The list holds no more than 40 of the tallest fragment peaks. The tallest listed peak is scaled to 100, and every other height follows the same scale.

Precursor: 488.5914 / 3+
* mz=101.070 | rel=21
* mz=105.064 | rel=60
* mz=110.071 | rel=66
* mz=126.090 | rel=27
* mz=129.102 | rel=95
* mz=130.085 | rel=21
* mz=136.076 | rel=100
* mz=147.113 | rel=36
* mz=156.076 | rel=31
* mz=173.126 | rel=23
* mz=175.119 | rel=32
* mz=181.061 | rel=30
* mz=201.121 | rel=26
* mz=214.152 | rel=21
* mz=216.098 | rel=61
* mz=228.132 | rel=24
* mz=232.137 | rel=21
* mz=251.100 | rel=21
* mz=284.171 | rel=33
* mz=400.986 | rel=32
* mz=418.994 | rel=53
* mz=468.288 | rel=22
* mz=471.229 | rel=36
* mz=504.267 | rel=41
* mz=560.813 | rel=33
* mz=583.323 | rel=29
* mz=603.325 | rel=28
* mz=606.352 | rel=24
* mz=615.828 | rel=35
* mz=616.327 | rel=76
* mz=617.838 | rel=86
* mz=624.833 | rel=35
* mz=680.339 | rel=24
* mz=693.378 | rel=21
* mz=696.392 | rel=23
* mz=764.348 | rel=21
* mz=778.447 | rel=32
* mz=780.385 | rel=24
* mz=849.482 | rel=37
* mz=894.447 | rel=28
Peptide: SQQLLNYKQEGR, high
Mods: none; Cleavage: one end was not made by the enzyme
Fragment ions: 175.119: y1; 232.137: y2; 780.385: y6; 894.447: y7; 504.267: y8++; 560.813: y9++; 624.833: y10++; 216.098: b2; 471.229: y4-H2O; 615.828: y10-H2O++; 616.327: y10-NH3++; 101.070: Q immonium; 136.076: Y immonium

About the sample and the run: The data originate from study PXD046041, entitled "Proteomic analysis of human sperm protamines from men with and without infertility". Sample from Homo sapiens. Conditions of this sample: material: sperm; extract: acid-extracted protamines, gel bands of protamine 1 and 2. The enzyme used for digestion was trypsin. The data come from Orbitrap Fusion Lumos.